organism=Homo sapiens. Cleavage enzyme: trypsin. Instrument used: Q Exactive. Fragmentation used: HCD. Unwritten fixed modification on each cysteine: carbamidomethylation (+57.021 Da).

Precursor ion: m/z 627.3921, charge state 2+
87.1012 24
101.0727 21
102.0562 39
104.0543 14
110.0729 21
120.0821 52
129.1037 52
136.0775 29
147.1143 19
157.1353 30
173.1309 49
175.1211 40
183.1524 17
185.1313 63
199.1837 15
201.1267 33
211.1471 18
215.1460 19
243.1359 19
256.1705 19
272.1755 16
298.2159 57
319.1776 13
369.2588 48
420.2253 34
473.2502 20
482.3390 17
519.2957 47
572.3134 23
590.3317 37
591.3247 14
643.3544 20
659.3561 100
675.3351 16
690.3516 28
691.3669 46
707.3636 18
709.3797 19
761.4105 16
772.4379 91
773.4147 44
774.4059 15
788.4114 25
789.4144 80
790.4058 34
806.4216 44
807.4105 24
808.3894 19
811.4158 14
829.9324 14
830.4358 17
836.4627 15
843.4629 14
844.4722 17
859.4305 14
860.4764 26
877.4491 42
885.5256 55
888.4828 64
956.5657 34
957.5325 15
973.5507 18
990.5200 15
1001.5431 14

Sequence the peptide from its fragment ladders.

Precursor (2+) at m/z 627.3921: neutral mass 1252.770 Da.

y ions read from the C-terminal end; the starting point is water plus a proton (19.018):
y1 175.1211: +156.1033 = R
y2 272.1755: +97.0544 = P
y4 473.2502: +201.0747 = a gap, perhaps N + S
y5 572.3134: +99.0632 = V
y6 659.3561: +87.0427 = S
y7 772.4379: +113.0818 = L/I
y8 885.5256: +113.0877 = L/I
y9 956.5657: +71.0401 = A
Subtract the last y ion from the whole peptide (MH+): 297.21 = a stretch that the mass alone does not identify

b series, read from the N-terminus, starting from a proton (1.007):
b2 185.1313: +184.1240 = a gap, perhaps A + L/I
b3 298.2159: +113.0846 = L/I
b4 369.2588: +71.0429 = A
b5 482.3390: +113.0802 = L/I

Putting the steps together: [184.1240]LALLSV[201.0747]PR. This is not a full sequence. Any L could be I.

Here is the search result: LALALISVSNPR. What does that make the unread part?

LA weighs 184.121, for the gap of 184.1240.
SN weighs 201.075, for the gap of 201.0747.
The peptide's calculated mass is 1252.750 Da.

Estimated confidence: almost certain
Ions assigned: 157.1353 is a2, 175.1211 is y1, 185.1313 is b2, 256.1705 is int ALA, 272.1755 is y2, 298.2159 is b3, 369.2588 is b4, 473.2502 is y4, 482.3390 is b5, 572.3134 is y5, 659.3561 is y6, 772.4379 is y7, 885.5256 is y8, 956.5657 is y9